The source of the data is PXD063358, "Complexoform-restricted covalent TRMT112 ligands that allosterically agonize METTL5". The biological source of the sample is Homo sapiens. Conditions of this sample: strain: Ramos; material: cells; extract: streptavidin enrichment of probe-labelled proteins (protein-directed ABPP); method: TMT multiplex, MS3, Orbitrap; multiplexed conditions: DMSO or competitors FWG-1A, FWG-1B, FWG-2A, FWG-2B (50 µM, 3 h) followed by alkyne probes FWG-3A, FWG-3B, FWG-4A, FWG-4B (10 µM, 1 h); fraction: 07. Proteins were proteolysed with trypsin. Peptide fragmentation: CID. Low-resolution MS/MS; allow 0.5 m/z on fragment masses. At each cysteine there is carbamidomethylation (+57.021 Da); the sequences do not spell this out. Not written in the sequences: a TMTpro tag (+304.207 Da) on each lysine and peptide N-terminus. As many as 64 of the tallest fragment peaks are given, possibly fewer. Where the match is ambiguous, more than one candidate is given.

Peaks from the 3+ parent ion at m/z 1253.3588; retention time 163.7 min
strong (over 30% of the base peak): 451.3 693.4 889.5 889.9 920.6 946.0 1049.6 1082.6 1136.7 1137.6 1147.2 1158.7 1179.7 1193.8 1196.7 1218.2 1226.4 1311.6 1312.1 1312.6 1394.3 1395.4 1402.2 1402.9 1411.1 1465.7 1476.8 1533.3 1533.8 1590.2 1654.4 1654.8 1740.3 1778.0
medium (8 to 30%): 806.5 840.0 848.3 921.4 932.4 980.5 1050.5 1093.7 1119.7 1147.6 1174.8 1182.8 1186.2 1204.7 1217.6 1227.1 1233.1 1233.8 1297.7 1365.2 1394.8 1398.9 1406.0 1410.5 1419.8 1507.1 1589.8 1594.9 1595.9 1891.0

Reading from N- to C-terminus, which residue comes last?
That is lysine (K).

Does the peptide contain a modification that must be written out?
No modification to report.

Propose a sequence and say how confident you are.
KLENTGIEANVLCLESEISENILEK
Estimated confidence: 0.99

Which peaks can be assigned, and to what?
451.3 y1 +K, 693.4 y3 +LE, 806.5 y4 +I, 920.6 y5 +N, 1049.6 y6 +E, 1136.7 y7 +S, 1465.7 y10 +SEI, 1594.9 y11 +E, 1093.7 b4, 840.0 b10++, 1778.0 b11 +V, 889.5 b11++, 1891.0 b12 +L, 946.0 b12++, 1082.6 b14++ +CL, 1147.2 b15++ +E, 1311.6 b18++ +SEI, 1419.8 b20++ +SE, 1476.8 b21++ +N, 1533.3 b22++ +I, 1590.2 b23++ +L, 1654.8 b24++ +E, 1119.7 y7-NH3, 921.4 y5 iso1, 1050.5 y6 iso1, 1137.6 y7 iso1, 1595.9 y11 iso1

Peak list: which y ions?
y1, y3, y4, y5, y6, y7, y10 and y11.

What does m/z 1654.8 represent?
m/z 1654.8 = b24++; the first 24 residues (KLENTGIEANVLCLESEISENILE), charge 2+.